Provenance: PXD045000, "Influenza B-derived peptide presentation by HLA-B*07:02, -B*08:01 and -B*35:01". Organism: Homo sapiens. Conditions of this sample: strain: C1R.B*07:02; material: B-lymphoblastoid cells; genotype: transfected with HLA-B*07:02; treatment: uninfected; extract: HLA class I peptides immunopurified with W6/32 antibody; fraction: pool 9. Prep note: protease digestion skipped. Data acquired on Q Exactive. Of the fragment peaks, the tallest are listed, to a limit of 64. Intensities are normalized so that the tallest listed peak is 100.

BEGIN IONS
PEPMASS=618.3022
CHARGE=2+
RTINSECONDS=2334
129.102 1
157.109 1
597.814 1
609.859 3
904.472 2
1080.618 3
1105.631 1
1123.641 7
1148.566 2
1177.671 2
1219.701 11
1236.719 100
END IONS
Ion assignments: 904.472: y8 | 1148.566: y10
Best hit: SPM(+15.99)SDVVSREL
Assignment confidence: weak, 60%
Alternatives: none
Observed mass: 1234.590 Da